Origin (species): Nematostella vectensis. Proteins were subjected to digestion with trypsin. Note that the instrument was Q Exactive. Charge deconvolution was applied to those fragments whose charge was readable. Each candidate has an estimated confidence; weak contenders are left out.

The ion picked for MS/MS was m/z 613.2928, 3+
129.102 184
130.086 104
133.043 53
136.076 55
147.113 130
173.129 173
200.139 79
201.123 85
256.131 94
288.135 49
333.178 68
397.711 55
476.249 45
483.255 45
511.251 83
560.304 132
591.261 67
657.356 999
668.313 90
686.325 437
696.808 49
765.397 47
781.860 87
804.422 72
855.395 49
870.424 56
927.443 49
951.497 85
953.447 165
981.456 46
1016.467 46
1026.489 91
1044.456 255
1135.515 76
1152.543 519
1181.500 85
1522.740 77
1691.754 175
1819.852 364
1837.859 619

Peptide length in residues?
It contains 16 residues.

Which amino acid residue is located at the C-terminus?
Lysine [K].

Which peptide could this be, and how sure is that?
EWVRDPTC(cam)HPGGLGEK
Conf.: near certain
Close rivals: none in contention

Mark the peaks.
147.11 (y1), 333.18 (y3), 560.30 (y6), 657.36 (y7), 397.71 (y8^2), 1152.54 (y11), 1522.74 (y14), 686.33 (b5), 1044.46 (b8), 591.26 (b9^2), 696.81 (b12^2), 781.86 (b14^2), 1691.75 (b15), 129.10 (y1-H2O), 130.09 (y1-NH3), 1135.52 (y11-NH3), 668.31 (b5-H2O), 288.14 (a2), 1016.47 (a8), 1837.86 (precursor), 511.25 (internal-PGGLGE), 133.04 (Imm-C(cam))

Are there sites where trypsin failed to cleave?
Yes; the enzyme missed 1, after R4.

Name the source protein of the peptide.
Vinculin (NEMVEDRAFT_v1g245872, A7SKI3), residues 278 to 293.